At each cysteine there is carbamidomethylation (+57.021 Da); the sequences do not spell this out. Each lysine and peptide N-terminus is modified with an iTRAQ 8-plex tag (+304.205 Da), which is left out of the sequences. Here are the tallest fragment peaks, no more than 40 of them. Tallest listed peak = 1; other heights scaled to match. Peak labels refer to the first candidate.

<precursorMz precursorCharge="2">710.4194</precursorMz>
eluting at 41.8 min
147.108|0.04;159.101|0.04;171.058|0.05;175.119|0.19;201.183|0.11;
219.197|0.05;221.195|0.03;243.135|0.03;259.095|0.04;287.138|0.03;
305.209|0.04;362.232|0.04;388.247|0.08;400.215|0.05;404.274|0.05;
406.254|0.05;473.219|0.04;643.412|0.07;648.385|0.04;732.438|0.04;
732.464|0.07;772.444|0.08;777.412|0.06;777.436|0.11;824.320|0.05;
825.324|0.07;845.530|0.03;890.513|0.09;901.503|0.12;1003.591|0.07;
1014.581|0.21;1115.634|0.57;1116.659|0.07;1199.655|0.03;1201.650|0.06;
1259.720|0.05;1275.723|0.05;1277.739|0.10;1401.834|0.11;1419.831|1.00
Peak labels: 175.119 (y1); 287.138 (y2-17); 400.215 (y3-17); 406.254 (b1); 643.412 (y5); 648.385 (b3); 772.444 (y6); 777.436 (b4); 890.513 (b5); 901.503 (y7); 1003.591 (b6); 1014.581 (y8); 1419.831 (precursor)
Peptide matches:
- TLEEILLER (0.99)
Monoisotopic mass: 1418.8287 Da | Mass error: -3.2 ppm | Explained intensity: 51% | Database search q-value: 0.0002 | Protein match: Zinc finger CCCH domain-containing protein 11A (Zc3h11a, Q6NZF1) | Position in protein: 336-344 | Organism: Mus musculus | Precursor neutral mass: 1418.824 Da

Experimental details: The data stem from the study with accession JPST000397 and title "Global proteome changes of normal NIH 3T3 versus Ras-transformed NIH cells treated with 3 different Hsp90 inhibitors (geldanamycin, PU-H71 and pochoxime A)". The sample was prepared from Mus musculus. Recorded for this sample: material: cultured fibroblast cells; time: 24 h treatment; medium: DMEM with 10% fetal bovine serum; mixed in run: normal NIH-3T3 and Ras-transformed NIH-3T3 cells treated with vehicle (DMSO), geldanamycin, PU-H71 or pochoxime A. The peptides result from digestion with trypsin. Measurements were performed with TripleTOF 5600 as the instrument.